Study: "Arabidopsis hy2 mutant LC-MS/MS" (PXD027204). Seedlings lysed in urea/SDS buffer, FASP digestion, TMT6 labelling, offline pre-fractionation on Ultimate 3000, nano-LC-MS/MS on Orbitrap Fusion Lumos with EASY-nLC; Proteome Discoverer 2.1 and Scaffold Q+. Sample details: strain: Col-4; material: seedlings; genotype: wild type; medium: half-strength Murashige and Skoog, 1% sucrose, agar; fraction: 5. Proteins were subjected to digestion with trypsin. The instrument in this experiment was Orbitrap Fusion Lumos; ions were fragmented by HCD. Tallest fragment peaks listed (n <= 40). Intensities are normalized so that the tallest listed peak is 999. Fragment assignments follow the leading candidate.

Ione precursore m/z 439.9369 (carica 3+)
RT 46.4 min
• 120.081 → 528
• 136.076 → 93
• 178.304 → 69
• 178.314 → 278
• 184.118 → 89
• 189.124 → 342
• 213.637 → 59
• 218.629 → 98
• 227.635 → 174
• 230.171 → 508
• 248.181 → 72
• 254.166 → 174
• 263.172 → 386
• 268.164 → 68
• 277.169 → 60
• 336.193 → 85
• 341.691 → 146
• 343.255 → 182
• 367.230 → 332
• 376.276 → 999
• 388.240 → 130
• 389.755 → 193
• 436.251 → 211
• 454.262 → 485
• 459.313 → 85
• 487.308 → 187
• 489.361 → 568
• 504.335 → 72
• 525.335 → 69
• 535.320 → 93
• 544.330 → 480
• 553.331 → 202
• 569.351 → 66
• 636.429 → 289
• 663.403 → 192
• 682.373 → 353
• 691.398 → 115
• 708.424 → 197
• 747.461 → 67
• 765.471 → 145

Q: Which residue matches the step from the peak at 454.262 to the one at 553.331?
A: A difference of 99.069 is observed; it matches valine (V), residue mass 99.068.

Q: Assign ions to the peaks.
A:
* 376.28 = y1
* 489.36 = y2
* 120.08 = imm F
* 230.17 = intact tag
* 454.26 = b2
* 682.37 = b4
* 367.23 = b1
* 636.43 = y3
* 436.25 = b2-H2O
* 553.33 = b3
* 227.64 = b2 2+
* 341.69 = b4 2+
* 765.47 = y4
* 218.63 = b2-H2O 2+
* 535.32 = b3-H2O
* 184.12 = b1 2+
* 525.34 = a3
* 268.16 = b3-H2O 2+
* 747.46 = y4-H2O
* 277.17 = b3 2+

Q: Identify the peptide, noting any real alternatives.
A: (tmt)-HSVEFLK(tmt)
Est. probability: 99%

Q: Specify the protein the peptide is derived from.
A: Protein EXPORTIN 1A (XPO1, Q9SMV6), residues 677 to 683.

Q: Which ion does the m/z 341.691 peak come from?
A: Ion b4 2+ is the peak at m/z 341.691: the first 4 residues (HSVE), charge 2+.

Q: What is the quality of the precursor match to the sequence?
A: The theoretical value, m/z 439.9359, yields a relative error of +2.3 ppm.